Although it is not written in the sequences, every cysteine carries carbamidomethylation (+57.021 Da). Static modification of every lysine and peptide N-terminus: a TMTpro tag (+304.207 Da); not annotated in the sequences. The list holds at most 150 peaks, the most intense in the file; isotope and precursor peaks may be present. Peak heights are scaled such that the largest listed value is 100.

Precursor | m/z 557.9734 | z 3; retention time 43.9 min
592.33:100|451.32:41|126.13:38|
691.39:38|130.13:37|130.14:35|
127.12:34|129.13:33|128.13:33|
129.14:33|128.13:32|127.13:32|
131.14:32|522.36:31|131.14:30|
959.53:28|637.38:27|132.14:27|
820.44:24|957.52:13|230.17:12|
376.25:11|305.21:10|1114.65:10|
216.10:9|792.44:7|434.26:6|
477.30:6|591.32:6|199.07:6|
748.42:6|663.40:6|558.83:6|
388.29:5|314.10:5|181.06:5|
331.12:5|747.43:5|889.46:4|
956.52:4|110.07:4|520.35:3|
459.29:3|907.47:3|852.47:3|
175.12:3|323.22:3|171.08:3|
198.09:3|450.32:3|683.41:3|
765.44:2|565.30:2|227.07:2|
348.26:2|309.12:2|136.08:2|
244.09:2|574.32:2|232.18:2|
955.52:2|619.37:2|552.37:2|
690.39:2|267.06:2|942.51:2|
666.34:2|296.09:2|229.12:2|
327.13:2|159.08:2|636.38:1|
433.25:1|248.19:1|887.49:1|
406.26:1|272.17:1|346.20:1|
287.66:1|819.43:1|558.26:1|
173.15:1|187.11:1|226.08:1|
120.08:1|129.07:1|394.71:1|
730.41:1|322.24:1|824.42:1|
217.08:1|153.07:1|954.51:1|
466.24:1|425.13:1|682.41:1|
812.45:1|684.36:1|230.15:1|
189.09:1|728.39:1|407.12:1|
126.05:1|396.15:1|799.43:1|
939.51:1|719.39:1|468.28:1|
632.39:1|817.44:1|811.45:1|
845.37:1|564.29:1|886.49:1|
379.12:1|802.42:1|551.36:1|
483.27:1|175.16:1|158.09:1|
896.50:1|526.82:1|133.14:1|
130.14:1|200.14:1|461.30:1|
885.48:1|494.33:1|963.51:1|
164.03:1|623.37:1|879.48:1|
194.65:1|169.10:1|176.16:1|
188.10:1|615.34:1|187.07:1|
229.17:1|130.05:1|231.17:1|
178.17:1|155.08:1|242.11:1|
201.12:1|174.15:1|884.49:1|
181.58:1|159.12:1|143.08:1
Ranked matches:
#1 ATDVESQDAK (0.99)
PTMs: only the fixed ones
Elemental formula: C58[13C]14H120N14[15N]4O26
Theoretical neutral mass: 1670.8972 Da
Precursor mass error: +0.7 ppm
Bond coverage: 9 of 9
Measured neutral mass: 1670.898 Da
Order not shown by the fragments: none
Identified fragments:
reporter: 126.13
reporter: 127.12
reporter: 127.13
reporter: 128.13
reporter: 128.13
reporter: 129.13
reporter: 129.14
reporter: 130.13
reporter: 130.14
reporter: 130.14
reporter: 131.14
reporter: 131.14
reporter: 132.14
reporter: 133.14
DA-CO internal: 159.08
DA internal: 187.07
SQ-CO internal: 188.10
TD-CO internal: 189.09
SQ-H2O internal: 198.09
TD-H2O internal: 199.07
VE-CO internal: 201.12
SQ internal: 216.10
TD internal: 217.08
VE internal: 229.12
QD internal: 244.09
tag ion: 305.21
SQD internal: 331.12
a(1): 348.26
b(1): 376.25
y(1): 451.32
b(2)-H2O: 459.29
b(2): 477.30
y(2): 522.36
b(3)-H2O: 574.32
b(3): 592.33
y(3)-H2O: 619.37
y(3): 637.38
a(4): 663.40
b(4): 691.39
y(4)-H2O: 747.43
y(4)-NH3: 748.42
y(4): 765.44
a(5): 792.44
b(5)-H2O: 802.42
b(5): 820.44
y(5): 852.47
a(6): 879.48
b(6)-H2O: 889.46
b(6): 907.47
y(6)-H2O: 963.51

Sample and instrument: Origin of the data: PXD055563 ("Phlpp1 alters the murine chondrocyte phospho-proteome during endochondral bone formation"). The sample material stems from Mus musculus. Experimental condition: material: chondrocytes; extract: total protein (unenriched); fraction: 04. The proteins underwent trypsin digestion. Instrument: Orbitrap Fusion Lumos.